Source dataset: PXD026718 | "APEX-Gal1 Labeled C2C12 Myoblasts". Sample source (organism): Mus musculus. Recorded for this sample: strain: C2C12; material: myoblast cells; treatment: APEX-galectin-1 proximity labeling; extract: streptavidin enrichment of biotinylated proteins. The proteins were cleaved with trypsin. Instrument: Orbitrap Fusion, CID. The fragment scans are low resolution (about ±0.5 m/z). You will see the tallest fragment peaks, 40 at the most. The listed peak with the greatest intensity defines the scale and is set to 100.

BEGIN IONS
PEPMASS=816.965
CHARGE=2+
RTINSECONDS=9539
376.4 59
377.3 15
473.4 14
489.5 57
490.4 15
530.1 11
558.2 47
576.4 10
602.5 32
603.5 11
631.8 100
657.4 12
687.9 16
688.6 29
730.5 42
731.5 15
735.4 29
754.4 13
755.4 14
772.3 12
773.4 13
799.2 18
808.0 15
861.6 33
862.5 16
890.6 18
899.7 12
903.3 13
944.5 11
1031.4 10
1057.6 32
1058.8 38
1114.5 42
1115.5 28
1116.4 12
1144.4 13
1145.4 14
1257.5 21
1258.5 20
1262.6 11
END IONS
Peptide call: EEIFGPVMQILK[TMT6plex], probability 99%
PTMs: a TMT 6/10/11-plex tag on K12; Chemical formula: C73[13C]4H126N15[15N]O20S; Cleavages seen: 9 of 11; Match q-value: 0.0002; Species: Mus musculus; Observed mass: 1631.915 Da; Residues the ladder does not order: P6-V7
Ions assigned:
376.4	y1
489.5	y2
602.5	y3
730.5	y4
861.6	y5
1057.6	y7
1114.5	y8
631.8	y9²⁺
687.9	y10²⁺
576.4	b5
772.3	b7
903.3	b8
1031.4	b9
1144.4	b10
1257.5	b11
754.4	b7-H2O
558.2	b5-H2O or y8²⁺
808.0	prec-H2O²⁺
377.3	y1 13C
490.4	y2 13C
603.5	y3 13C
731.5	y4 13C
862.5	y5 13C
1115.5	y8 13C
1258.5	b11 13C